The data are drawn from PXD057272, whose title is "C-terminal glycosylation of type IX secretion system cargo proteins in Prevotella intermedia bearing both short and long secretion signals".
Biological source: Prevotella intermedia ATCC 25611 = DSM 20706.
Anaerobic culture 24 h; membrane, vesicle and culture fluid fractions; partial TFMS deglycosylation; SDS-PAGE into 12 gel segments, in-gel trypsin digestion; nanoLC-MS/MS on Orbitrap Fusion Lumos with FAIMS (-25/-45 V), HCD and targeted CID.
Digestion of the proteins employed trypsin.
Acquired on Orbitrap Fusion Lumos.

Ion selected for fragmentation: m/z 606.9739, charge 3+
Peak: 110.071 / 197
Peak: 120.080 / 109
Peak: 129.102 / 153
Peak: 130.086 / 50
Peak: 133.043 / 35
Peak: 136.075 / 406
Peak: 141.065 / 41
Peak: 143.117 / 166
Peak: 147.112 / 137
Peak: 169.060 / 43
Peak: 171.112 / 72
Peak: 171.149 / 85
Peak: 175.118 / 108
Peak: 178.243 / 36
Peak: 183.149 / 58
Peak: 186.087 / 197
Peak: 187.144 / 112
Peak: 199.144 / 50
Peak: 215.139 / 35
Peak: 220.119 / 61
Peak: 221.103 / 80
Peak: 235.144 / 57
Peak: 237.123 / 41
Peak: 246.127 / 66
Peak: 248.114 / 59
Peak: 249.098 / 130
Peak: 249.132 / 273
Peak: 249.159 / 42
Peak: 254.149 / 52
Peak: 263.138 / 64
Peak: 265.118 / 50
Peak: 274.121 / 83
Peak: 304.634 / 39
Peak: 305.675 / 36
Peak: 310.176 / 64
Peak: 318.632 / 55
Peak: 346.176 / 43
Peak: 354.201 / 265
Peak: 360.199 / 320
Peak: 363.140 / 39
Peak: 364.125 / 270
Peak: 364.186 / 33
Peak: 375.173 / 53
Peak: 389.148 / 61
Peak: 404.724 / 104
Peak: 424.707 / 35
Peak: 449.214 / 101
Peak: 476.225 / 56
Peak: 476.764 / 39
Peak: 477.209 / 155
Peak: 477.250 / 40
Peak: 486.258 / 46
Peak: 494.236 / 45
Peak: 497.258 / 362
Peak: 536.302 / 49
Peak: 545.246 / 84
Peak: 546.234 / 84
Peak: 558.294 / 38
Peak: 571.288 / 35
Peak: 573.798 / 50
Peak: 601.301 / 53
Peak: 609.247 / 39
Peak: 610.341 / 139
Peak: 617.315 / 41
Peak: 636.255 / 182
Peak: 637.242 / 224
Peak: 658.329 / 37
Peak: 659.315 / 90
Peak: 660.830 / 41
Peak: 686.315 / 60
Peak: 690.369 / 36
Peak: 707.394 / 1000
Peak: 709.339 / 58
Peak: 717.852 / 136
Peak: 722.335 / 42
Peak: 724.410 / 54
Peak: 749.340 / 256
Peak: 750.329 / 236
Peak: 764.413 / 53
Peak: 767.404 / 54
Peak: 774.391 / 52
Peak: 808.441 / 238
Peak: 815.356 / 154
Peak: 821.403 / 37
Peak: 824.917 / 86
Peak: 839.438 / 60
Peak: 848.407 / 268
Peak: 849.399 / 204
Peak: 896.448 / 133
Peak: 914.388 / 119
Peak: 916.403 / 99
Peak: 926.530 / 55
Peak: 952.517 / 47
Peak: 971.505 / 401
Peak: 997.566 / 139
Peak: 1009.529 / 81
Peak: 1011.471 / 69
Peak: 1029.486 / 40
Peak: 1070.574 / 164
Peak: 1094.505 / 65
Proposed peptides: unassigned
Observed mass: 1817.900 Da